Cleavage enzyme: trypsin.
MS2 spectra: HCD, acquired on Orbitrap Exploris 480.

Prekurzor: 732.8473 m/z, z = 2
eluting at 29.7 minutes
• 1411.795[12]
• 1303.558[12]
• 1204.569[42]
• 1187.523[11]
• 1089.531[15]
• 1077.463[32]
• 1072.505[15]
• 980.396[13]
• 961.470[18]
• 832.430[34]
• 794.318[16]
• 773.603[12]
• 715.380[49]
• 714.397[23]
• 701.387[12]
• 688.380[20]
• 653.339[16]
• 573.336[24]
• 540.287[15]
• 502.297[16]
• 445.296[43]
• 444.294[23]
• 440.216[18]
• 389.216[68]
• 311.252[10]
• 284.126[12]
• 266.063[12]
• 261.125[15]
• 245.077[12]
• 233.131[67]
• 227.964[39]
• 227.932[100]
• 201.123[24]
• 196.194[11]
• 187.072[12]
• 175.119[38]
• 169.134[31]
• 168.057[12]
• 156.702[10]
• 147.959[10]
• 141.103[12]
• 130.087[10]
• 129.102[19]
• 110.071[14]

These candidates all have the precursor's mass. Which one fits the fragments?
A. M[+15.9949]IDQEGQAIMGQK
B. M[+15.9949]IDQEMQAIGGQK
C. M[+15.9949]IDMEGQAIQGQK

Candidate B, M[+15.9949]IDQEMQAIGGQK. Matched b and y ions stand at 5 for A, 9 for B and 4 for C.

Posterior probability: 99%
Peak labels: 129.102 -> y1-18; 130.087 -> y1-17; 233.131 -> a2; 261.125 -> b2; 389.216 -> y4; 502.297 -> y5; 573.336 -> y6; 701.387 -> y7; 832.430 -> y8; 961.470 -> y9; 1072.505 -> y10-17; 1089.531 -> y10; 1187.523 -> y11-17; 1204.569 -> y11